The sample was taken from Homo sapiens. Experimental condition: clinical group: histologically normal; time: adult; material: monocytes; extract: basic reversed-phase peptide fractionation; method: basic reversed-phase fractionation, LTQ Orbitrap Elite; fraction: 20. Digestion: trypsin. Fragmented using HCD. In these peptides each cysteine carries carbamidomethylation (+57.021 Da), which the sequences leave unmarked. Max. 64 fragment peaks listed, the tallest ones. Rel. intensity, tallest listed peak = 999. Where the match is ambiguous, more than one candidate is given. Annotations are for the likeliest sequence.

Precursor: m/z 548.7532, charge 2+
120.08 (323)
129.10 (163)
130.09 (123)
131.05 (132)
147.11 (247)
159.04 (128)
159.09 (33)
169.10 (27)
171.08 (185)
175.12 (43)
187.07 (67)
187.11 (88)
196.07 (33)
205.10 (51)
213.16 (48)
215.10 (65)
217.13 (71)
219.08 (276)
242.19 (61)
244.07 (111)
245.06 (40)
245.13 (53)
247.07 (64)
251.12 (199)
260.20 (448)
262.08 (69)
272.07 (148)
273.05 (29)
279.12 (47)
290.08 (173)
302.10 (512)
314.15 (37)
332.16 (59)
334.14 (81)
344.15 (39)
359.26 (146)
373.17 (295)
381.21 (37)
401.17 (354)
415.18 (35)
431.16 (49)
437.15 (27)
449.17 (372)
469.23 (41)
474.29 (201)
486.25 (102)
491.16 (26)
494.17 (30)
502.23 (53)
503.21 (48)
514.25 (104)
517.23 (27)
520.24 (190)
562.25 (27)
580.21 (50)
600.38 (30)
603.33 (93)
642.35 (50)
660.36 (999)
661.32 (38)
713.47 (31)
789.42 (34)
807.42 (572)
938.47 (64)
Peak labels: y1 at 147.11; y2 at 260.20; y3 at 359.26; y4 at 474.29; y5 at 603.33; y6 at 660.36; y7 at 807.42; y8 at 938.47; b1 at 159.04; b2 at 290.08; b3 at 437.15; b4 at 494.17; y1-H2O at 129.10; y1-NH3 at 130.09; y2-H2O at 242.19; y6-H2O at 642.35; y7-H2O at 789.42; b2-H2O at 272.07; a1 at 131.05; a2 at 262.08; GE internal at 187.07; DV-CO internal at 187.11; FG internal at 205.10; VL internal at 213.16; DV internal at 215.10; MF-CO internal at 251.12; MF internal at 279.12; GED internal at 302.10; FGE internal at 334.14; EDV internal at 344.15; GEDV internal at 401.17; FGED internal at 449.17; imm F at 120.08
Assignment: [Carbamyl]-DMFGEDVLK
ID confidence: very high
Modifications: carbamylation on the N-terminus; Explained intensity: 73%; Protein: GTPase IMAP family member 1 (GIMAP1, Q8WWP7); Position in protein: 137-145; Protein's organism: Homo sapiens; Order not fixed by the main ion series: none